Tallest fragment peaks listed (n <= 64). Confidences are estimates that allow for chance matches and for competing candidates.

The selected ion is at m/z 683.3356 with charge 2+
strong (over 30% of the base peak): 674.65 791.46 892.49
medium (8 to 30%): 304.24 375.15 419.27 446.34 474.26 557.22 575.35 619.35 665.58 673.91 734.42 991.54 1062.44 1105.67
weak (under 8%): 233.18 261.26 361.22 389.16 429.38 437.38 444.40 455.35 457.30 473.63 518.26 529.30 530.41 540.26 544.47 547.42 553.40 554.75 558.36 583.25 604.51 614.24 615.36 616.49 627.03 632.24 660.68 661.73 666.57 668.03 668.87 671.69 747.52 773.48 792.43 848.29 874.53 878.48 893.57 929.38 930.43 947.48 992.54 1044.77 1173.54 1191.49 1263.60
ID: IFNVTGDTVDER
Confidence: 0.99
Not ruled out: -
Elemental formula: C58H92N16O22
Explained intensity: 80%
Bonds covered: 10 of 11
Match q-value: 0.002
Residues whose order the peaks leave open: E11-R12
Ion assignments:
m/z 304.24: y2
m/z 419.27: y3
m/z 518.26: y4
m/z 619.35: y5
m/z 734.42: y6
m/z 791.46: y7
m/z 892.49: y8
m/z 991.54: y9
m/z 1105.67: y10
m/z 553.40: y10 2+
m/z 627.03: y11 2+
m/z 261.26: b2
m/z 375.15: b3
m/z 474.26: b4
m/z 575.35: b5
m/z 747.52: b7
m/z 947.48: b9
m/z 1062.44: b10
m/z 874.53: y8-H2O
m/z 544.47: y10-H2O 2+
m/z 557.22: b5-H2O
m/z 615.36: b6-NH3
m/z 446.34: a4
m/z 674.65: prec-H2O 2+
m/z 616.49: b6-NH3 M+1
m/z 792.43: y7 M+1
m/z 893.57: y8 M+1
m/z 992.54: y9 M+1

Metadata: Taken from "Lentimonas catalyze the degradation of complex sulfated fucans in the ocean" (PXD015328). The study examines how the marine verrucomicrobium Lentimonas sp. CC4 degrades complex sulfated fucans from brown algae using a large plasmid carrying many glycoside hydrolases and sulfatases. Proteomes were compared across cultures grown in minimal medium on different carbon sources (iota-carrageenan, galactose, fucose, and sulfated fucans from two algae), in triplicate. Sample details: organism: Lentimonas sp; material: cells; extract: soluble proteins, in-gel tryptic digest. The proteins were cleaved with trypsin. Instrument: LTQ Orbitrap; fragmentation: CID. MS2 resolution: low (0.5 m/z tolerance).